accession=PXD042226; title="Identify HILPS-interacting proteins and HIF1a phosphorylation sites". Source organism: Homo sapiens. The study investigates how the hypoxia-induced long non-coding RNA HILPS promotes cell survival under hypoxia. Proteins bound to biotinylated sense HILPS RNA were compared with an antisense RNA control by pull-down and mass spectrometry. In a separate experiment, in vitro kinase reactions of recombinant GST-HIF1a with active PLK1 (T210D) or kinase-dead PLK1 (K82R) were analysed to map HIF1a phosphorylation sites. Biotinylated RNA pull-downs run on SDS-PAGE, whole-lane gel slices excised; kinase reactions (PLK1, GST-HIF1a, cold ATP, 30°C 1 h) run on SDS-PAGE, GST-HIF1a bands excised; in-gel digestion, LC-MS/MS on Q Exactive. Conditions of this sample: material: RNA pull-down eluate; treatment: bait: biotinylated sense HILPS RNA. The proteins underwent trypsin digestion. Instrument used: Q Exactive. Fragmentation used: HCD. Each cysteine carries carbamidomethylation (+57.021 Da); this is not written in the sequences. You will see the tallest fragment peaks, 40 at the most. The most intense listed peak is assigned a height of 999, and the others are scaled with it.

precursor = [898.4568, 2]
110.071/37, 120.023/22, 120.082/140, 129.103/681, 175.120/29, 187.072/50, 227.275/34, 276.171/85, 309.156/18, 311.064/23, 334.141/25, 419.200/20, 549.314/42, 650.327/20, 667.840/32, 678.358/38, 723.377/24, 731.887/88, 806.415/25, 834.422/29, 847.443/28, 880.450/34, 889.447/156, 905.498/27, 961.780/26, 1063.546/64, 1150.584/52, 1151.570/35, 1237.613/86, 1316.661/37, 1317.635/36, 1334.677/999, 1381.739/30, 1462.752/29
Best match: EGFKPSSGTVQELNFR
Confidence: 99%
Other candidates: nothing close
Modifications: none
Calculated mass: 1794.8901 Da
Share of listed intensity explained: 67%
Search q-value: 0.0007
Specificity: one end was not made by the enzyme
Assignments: y12 at 1334.677, prec-18(2+) at 889.447, Imm-F at 120.082, y13(2+) at 731.887, y11 at 1237.613, FK internal at 276.171, y9 at 1063.546, y10 at 1150.584, b2 at 187.072, y4 at 549.314, y5 at 678.358, y12-18 at 1316.661, y12-17 at 1317.635, y12(2+) at 667.840, y13 at 1462.752, y1 at 175.120, y7 at 905.498, y6 at 806.415, b3 at 334.141, y13-17(2+) at 723.377, y3-17 at 419.200